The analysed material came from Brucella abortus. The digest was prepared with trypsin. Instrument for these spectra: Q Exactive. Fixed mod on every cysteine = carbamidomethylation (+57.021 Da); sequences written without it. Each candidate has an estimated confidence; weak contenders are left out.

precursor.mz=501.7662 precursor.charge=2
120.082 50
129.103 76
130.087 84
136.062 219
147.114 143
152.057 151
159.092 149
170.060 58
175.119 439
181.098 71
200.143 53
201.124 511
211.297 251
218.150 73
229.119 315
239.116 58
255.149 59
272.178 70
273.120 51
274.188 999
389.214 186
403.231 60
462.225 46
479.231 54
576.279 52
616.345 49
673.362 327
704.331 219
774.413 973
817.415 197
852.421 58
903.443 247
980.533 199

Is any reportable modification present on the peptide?
No modifications to list.

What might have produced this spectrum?
VETGNIDVR (prob. 0.99)

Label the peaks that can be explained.
175.119 → y1
201.124 → a2
229.119 → b2
273.120 → internal TGN
274.188 → y2
389.214 → y3
616.345 → y5
673.362 → y6
774.413 → y7

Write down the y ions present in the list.
y1, y2, y3, y5, y6 and y7.

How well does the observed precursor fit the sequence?
We calculate m/z 501.7644, so the error is +3.7 ppm.

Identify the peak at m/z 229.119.
The peak at m/z 229.119 belongs to b2, i.e. the first 2 residues (VE), charge 1+.